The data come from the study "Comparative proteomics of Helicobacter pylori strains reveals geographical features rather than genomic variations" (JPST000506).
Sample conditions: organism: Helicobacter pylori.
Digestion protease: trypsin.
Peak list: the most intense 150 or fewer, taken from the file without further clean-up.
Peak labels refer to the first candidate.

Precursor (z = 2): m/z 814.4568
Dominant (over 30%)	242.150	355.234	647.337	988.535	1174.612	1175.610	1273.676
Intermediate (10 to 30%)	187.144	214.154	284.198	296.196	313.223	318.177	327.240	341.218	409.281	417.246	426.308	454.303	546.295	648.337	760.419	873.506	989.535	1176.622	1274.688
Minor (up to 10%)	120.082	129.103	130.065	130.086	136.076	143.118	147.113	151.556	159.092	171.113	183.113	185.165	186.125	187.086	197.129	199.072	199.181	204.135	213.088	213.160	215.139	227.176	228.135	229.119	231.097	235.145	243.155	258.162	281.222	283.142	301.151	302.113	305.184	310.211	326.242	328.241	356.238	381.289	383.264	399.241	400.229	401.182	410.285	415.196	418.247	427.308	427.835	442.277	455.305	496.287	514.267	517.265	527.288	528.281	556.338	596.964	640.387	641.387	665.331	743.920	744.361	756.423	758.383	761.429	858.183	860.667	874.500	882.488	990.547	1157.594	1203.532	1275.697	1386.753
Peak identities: 129.10 = y1-H2O+ | 130.09 = y1-NH3+ | 143.12 = internal GI-CO | 147.11 = y1+ | 159.09 = W immonium | 171.11 = internal GI | 185.17 = internal LV-CO | 186.13 = y2-H2O+ | 187.14 = internal IT-CO | 197.13 = internal IT-H2O | 199.18 = internal IL-CO | 204.14 = y2+ | 213.09 = internal TE-H2O | 213.16 = internal LV | 214.15 = a3+ | 215.14 = internal IT | 227.18 = internal IL | 229.12 = internal DL | 231.10 = internal TE | 242.15 = b3+ | 243.16 = b3+ isotope | 284.20 = internal GIL | 301.15 = y3-NH3+ | 302.11 = internal WD | 318.18 = y3+ | 326.24 = internal ILV | 327.24 = a4+ | 328.24 = a4+ isotope | 355.23 = b4+ | 356.24 = b4+ isotope | 383.26 = internal GILV | 399.24 = internal LVW | 401.18 = internal VWD | 415.20 = internal WDL | 417.25 = y4+ | 418.25 = y4+ isotope | 426.31 = a5+ | 427.31 = a5+ isotope | 454.30 = b5+ | 455.31 = b5+ isotope | 514.27 = internal LVWD | 528.28 = y5-H2O+ | 640.39 = b6+ | 641.39 = b6+ isotope | 647.34 = y6+ | 648.34 = y6+ isotope | 760.42 = y7+ | 761.43 = y7+ isotope | 873.51 = y8+ | 988.54 = y9+ | 989.54 = y9+ isotope | 990.55 = y9+ 2nd isotope | 1157.59 = y10-NH3+ | 1174.61 = y10+ | 1175.61 = y10+ isotope | 1176.62 = y10+ 2nd isotope | 1273.68 = y11+ | 1274.69 = y11+ isotope | 1275.70 = y11+ 2nd isotope | 1386.75 = y12+
Assignment: AGILVWDLITEVNGK
Certainty: 99%
Mods: none
Monoisotopic mass: 1626.8981 Da
Precursor mass error: +0.6 ppm
Explained intensity: 82%
Stretches of unproven order: A1-I3, T10-E11